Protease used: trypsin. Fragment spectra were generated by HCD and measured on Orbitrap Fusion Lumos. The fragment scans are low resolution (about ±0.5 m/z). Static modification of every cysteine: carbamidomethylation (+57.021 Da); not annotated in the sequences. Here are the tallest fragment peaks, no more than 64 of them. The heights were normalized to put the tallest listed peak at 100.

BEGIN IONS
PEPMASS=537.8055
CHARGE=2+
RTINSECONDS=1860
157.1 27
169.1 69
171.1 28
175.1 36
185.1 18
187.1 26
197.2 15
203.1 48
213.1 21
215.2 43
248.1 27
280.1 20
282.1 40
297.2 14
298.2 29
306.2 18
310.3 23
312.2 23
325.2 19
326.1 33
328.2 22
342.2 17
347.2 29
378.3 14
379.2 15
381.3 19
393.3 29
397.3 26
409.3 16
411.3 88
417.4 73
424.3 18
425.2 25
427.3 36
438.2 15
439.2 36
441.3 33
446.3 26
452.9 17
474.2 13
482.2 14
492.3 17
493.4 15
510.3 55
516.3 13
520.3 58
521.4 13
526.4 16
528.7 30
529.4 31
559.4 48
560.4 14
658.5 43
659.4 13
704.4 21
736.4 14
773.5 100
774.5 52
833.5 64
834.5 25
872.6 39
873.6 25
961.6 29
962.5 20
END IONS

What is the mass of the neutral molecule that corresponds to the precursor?
Neutral mass: 1073.596 Da; formula: (m/z − 1.00728) × 2.

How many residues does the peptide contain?
10 residues.

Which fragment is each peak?
y2 +TK 248.1; y3 +V 347.2; y4 +V 446.3; y5 +I 559.4; y6 +V 658.5; y7 +D 773.5; y8 +V 872.6; b2 +SD 203.1; b5 +VDV 516.3; b2-18 185.1; a2 175.1; prec-18(2+) 528.7; y5+i 560.4; y6+i 659.4; y7+i 774.5; y8+i 873.6

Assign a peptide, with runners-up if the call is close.
#1 SDVDVIVVTK (almost certain, 99%)

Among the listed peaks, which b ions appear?
b2 and b5.

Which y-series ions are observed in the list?
y2, y3, y4, y5, y6, y7 and y8.

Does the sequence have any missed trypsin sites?
Missed sites: 0.

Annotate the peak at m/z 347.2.
The peak at m/z 347.2 is the ion y3, which here means the last 3 residues (VTK), charge 1+.